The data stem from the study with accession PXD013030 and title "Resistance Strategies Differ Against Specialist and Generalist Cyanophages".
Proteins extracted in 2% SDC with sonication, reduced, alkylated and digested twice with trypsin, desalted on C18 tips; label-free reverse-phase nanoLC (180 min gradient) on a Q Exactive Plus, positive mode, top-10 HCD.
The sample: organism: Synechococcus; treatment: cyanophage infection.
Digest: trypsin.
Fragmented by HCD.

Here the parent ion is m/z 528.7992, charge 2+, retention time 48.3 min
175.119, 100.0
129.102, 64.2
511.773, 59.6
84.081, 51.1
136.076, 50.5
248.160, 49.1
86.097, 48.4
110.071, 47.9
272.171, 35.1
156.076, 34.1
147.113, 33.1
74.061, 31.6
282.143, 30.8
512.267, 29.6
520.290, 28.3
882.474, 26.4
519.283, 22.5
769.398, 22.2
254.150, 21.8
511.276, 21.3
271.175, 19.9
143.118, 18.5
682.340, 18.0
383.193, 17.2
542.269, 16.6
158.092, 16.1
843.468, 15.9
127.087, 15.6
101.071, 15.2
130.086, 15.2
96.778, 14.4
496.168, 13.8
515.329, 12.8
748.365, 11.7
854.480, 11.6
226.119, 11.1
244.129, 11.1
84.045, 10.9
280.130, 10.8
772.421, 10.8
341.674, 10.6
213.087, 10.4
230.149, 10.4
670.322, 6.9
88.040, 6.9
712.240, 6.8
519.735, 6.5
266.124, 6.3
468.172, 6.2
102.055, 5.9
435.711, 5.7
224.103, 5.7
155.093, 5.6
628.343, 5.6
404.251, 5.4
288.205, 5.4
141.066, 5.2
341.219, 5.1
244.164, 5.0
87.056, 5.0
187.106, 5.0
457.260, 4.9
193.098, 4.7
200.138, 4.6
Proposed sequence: (+57.02)-RAQEQVLR
P(correct): 75%
Precursor neutral mass: 1055.584 Da
Explained peaks: 175.12 is y1, 288.21 is y2, 515.33 is y4, 772.42 is y6, 843.47 is y7, 542.27 is b4, 670.32 is b5, 769.40 is b6, 882.47 is b7, 158.09 is y1-NH3, 271.18 is y2-NH3, 854.48 is a7, 520.29 is parent-NH3^2+, 341.22 is internal-QVL, 84.05 is imm E-H2O, 86.10 is imm L/I, 101.07 is imm Q, 102.06 is imm E